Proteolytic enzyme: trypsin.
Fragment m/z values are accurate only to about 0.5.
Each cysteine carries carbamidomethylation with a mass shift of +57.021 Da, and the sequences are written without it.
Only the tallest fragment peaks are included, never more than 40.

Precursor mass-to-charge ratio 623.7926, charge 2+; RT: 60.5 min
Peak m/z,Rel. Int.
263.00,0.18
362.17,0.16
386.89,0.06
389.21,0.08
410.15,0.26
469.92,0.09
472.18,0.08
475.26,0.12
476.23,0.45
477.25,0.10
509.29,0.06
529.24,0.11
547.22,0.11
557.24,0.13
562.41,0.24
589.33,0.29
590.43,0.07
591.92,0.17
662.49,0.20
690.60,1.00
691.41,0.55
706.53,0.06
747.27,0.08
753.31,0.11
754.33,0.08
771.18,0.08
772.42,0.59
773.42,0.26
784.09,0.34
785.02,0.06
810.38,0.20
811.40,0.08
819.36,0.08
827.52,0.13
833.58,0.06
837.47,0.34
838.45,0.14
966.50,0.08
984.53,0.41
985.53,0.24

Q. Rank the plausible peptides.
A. DM(+15.99)FFTLSVDR
Confidence: 0.99

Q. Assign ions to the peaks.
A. y6 (690.60) | y6 M+1 (691.41) | y4 (476.23) | y8 (984.53) | y7 (837.47) | y5 (589.33) | b3 (410.15) | y8 M+1 (985.53) | b2 (263.00) | y7 M+1 (838.45) | b4 (557.24) | b6-H2O (753.31) | a4 (529.24) | y4 M+1 (477.25) | y3 (389.21) | y8-H2O (966.50) | y7-H2O (819.36) | y5 M+1 (590.43)